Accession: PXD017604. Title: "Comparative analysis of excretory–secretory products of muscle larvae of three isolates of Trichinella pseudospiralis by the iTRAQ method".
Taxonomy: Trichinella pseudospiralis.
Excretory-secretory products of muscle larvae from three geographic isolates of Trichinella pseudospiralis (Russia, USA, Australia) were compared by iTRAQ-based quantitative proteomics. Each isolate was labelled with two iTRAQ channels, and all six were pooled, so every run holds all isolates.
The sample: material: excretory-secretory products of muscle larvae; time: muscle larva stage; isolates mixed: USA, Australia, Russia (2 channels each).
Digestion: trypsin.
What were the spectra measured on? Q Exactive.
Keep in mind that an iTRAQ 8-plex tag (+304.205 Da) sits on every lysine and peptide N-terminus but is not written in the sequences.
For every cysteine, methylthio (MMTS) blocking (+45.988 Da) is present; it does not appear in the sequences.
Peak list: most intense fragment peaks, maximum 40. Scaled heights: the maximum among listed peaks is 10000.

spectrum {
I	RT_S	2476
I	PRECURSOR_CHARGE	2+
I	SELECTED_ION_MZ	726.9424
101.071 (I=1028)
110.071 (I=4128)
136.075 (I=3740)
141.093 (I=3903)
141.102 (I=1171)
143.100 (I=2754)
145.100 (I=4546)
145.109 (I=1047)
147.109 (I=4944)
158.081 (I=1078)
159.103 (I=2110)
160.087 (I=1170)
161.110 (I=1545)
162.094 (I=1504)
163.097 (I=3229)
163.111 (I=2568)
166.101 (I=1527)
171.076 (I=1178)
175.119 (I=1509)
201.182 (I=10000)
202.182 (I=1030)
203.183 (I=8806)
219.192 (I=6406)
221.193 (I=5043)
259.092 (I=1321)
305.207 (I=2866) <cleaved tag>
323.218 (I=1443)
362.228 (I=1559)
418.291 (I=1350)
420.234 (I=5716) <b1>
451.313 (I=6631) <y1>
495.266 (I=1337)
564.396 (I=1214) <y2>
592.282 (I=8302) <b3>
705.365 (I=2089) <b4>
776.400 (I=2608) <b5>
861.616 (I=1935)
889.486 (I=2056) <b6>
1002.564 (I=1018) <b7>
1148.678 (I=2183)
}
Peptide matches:
1. DGN(deam)IALIK (firm, 98%)
Calculated mass: 1451.8809 Da | Error: -7.3 ppm | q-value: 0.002 | Species: Trichinella pseudospiralis | Order not fixed by the main ion series: G2-N3